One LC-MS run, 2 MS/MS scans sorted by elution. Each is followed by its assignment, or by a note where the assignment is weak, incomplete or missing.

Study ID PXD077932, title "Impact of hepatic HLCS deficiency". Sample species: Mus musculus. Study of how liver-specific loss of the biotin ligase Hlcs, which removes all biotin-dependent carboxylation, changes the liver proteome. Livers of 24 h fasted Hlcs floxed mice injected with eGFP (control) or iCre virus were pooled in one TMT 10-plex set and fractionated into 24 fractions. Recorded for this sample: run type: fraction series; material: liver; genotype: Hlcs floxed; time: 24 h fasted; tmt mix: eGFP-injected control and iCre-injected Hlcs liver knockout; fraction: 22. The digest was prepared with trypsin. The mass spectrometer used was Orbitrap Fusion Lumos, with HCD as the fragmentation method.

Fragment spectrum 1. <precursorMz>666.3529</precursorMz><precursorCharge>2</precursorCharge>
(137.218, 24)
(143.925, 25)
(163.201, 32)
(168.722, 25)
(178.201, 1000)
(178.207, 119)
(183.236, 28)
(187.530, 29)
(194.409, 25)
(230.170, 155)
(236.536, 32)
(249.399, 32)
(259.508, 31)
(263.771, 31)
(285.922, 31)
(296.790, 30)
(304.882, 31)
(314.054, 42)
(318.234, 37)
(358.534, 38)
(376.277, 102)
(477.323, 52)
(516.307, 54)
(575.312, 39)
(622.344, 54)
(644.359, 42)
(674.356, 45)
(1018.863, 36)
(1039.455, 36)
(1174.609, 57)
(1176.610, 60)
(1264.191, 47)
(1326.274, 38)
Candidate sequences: no confident match

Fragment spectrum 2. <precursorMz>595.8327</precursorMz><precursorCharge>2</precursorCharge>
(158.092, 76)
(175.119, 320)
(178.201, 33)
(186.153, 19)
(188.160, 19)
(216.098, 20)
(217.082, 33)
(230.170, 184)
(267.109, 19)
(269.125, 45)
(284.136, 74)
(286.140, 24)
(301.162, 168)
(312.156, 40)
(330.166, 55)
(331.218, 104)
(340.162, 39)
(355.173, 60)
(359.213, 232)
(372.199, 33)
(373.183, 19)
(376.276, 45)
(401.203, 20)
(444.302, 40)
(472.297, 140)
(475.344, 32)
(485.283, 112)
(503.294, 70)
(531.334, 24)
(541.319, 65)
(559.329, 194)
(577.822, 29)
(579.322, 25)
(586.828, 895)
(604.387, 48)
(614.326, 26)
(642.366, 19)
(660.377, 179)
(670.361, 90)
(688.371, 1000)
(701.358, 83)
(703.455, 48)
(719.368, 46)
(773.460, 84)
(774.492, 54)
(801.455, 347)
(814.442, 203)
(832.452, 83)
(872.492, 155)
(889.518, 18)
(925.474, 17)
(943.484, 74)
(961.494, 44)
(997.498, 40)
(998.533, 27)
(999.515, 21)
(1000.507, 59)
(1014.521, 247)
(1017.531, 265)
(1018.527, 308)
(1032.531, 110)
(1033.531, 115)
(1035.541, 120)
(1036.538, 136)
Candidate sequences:
1. [TMT6plex]-EISESQLR - 55%
Peak annotations:
(158.092, 76) <y1-17>
(175.119, 320) <y1>
(178.201, 33) <?>
(186.153, 19) <?>
(188.160, 19) <?>
(216.098, 20) <int SQ>
(217.082, 33) <int SE>
(230.170, 184) <cleaved tag>
(267.109, 19) <?>
(269.125, 45) <?>
(284.136, 74) <?>
(286.140, 24) <?>
(301.162, 168) <?>
(312.156, 40) <int ISE-18>
(330.166, 55) <int ISE>
(331.218, 104) <a1>
(340.162, 39) <?>
(355.173, 60) <?>
(359.213, 232) <b1>
(372.199, 33) <?>
(373.183, 19) <?>
(376.276, 45) <?>
(401.203, 20) <?>
(444.302, 40) <a2>
(472.297, 140) <b2>
(475.344, 32) <?>
(485.283, 112) <y4-18>
(503.294, 70) <y4>
(531.334, 24) <a3>
(541.319, 65) <b3-18>
(559.329, 194) <b3>
(577.822, 29) <?>
(579.322, 25) <?>
(586.828, 895) <p-18(2+)>
(604.387, 48) <?>
(614.326, 26) <y5-18>
(642.366, 19) <?>
(660.377, 179) <a4>
(670.361, 90) <b4-18>
(688.371, 1000) <b4>
(701.358, 83) <y6-18>
(703.455, 48) <?>
(719.368, 46) <y6>
(773.460, 84) <?>
(774.492, 54) <?>
(801.455, 347) <?>
(814.442, 203) <y7-18>
(832.452, 83) <y7>
(872.492, 155) <?>
(889.518, 18) <?>
(925.474, 17) <?>
(943.484, 74) <?>
(961.494, 44) <?>
(997.498, 40) <?>
(998.533, 27) <b7-18>
(999.515, 21) <b7-17>
(1000.507, 59) <?>
(1014.521, 247) <?>
(1017.531, 265) <?>
(1018.527, 308) <?>
(1032.531, 110) <?>
(1033.531, 115) <?>
(1035.541, 120) <?>
(1036.538, 136) <?>